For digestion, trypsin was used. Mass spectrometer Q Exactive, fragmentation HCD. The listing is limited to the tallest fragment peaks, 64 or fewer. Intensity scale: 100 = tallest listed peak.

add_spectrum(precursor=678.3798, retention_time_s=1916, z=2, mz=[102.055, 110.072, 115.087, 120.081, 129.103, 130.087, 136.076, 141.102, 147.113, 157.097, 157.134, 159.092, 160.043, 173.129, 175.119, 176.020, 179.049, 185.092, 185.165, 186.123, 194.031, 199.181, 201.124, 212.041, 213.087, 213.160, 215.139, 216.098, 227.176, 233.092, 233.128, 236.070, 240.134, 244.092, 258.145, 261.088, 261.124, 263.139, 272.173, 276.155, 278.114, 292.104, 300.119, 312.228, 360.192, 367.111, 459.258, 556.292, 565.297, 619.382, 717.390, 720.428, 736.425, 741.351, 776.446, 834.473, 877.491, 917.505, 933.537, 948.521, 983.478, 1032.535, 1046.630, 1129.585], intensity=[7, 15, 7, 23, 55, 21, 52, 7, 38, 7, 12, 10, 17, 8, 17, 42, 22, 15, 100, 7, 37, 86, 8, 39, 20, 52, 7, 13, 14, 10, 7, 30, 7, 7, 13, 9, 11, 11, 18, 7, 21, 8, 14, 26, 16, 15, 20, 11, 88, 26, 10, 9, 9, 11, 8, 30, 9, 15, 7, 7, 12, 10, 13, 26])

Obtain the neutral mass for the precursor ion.
From (m/z − 1.00728) × 2 we get 1354.745 Da.

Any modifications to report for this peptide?
None to report.

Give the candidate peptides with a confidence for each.
LIPDSIGRDIEK, probability 99%

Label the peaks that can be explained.
147.113: y1+
276.155: y2+
717.390: y6+
917.505: y8+
459.258: y8++
1032.535: y9+
1129.585: y10+
565.297: y10++
227.176: b2+
129.103: y1-H2O+
130.087: y1-NH3+
258.145: y2-H2O+
556.292: y10-H2O++
199.181: a2+
300.119: int. PDS
102.055: Imm-E